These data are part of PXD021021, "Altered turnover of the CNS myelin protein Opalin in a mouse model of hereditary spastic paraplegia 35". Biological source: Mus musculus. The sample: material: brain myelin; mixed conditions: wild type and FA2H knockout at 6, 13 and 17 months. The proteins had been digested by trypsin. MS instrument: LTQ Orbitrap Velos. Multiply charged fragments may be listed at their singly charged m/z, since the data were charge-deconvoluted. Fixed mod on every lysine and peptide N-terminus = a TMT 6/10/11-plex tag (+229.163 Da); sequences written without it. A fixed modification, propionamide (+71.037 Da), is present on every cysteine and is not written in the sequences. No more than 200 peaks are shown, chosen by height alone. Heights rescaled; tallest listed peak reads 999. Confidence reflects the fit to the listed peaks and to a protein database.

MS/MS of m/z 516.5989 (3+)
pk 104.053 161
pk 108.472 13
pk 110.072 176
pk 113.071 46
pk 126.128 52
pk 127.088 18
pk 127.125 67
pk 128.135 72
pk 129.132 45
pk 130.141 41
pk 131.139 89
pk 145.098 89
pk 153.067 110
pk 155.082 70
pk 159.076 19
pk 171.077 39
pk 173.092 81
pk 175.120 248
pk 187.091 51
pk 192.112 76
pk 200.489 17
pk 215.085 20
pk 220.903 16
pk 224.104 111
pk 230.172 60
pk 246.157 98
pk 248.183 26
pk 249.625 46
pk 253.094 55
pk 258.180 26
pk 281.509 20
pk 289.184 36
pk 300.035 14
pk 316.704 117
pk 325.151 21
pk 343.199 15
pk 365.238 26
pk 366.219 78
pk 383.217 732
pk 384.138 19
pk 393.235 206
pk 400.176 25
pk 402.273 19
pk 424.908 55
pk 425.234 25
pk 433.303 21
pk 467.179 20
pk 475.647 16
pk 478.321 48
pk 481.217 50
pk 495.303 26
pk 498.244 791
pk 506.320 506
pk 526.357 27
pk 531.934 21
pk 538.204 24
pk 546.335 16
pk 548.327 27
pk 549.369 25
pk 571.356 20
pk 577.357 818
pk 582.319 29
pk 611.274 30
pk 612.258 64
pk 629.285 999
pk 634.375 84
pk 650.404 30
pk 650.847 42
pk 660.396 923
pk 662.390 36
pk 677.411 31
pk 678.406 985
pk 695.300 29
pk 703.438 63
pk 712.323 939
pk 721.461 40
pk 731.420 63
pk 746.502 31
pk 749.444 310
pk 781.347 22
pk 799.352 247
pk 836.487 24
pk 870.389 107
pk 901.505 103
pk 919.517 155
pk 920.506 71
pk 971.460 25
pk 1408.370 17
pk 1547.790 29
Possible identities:
#1 YLATAST(-18.01)MDHAR [90%]
Formula: C64[13C]4H107N18[15N]O20S
Calculated monoisotopic mass: 1546.7765 Da
Error: -1.1 ppm
Species: Mus musculus
Stretches of unproven order: none
Annotation: y1 at 175.120 | y2 at 246.157 | y3 at 383.217 | y3^2+ at 192.112 | y4 at 498.244 | y4^2+ at 249.625 | y5 at 629.285 | y6 at 712.323 | y7 at 799.352 | y8 at 870.389 | b1 at 393.235 | b2 at 506.320 | b3 at 577.357 | b4 at 678.406 | b5 at 749.444 | b7 at 919.517 | y4-NH3 at 481.217 | y5-H2O at 611.274 | y5-NH3 at 612.258 | y6-NH3 at 695.300 | y7-H2O at 781.347 | b4-H2O at 660.396 | b7-H2O at 901.505 | a1 at 365.238 | a2 at 478.321 | prec at 1547.790 | int AT-CO at 145.098 | int ST(-18.01)-H2O at 153.067 | int AT-H2O at 155.082 | int AS at 159.076 | int ST(-18.01) at 171.077 | int AT at 173.092 | int T(-18.01)M-CO at 187.091 | int T(-18.01)M at 215.085 | int DH at 253.094 | int MDH at 384.138 | imm. M at 104.053 | imm. H at 110.072 | whole tag at 230.172 | tag reporter at 126.128 | tag reporter at 127.125 | tag reporter at 128.135 | tag reporter at 129.132 | tag reporter at 130.141 | tag reporter at 131.139